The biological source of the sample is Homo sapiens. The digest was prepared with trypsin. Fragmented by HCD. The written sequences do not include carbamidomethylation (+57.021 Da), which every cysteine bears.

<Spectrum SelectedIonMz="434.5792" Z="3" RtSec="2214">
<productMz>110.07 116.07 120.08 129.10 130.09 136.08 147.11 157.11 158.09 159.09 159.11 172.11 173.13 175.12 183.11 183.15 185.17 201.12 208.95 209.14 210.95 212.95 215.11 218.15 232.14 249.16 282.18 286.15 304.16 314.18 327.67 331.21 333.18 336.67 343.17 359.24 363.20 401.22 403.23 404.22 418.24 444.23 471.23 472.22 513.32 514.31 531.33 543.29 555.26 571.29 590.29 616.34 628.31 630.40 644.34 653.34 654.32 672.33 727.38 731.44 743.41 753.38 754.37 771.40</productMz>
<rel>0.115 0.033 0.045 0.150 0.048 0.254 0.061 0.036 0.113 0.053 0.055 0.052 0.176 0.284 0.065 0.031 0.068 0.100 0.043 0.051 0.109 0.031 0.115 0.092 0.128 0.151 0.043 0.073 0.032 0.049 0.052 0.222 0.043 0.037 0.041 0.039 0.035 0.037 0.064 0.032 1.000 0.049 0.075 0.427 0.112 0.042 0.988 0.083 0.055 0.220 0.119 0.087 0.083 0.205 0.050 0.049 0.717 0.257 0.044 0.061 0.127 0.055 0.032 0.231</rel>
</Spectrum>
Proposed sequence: RQ(+0.98)GEVTVLSVGR
Estimated confidence: almost certain
Could also be: n/a
Modifications: deamidation on Q2
Elemental formula: C54H96N18O19
Matched intensity: 72%
Protein: RELT-like protein 1 (RELL1, Q8IUW5)
Protein positions: 216-227
Ions assigned:
* 157.11 = y1-H2O
* 158.09 = y1-NH3
* 173.13 = int. VT-CO
* 175.12 = y1
* 183.11 = int. VT-H2O
* 201.12 = int. VT
* 215.11 = y2-NH3
* 232.14 = y2
* 286.15 = b2
* 314.18 = y3-NH3
* 327.67 = b6-H2O^2
* 331.21 = y3
* 336.67 = b6^2
* 343.17 = b3
* 401.22 = y4-NH3
* 418.24 = y4
* 444.23 = a4
* 472.22 = b4
* 513.32 = y5-H2O
* 531.33 = y5
* 543.29 = a5
* 571.29 = b5
* 630.40 = y6
* 644.34 = a6
* 654.32 = b6-H2O
* 672.33 = b6
* 731.44 = y7
* 743.41 = a7
* 754.37 = b7-NH3
* 771.40 = b7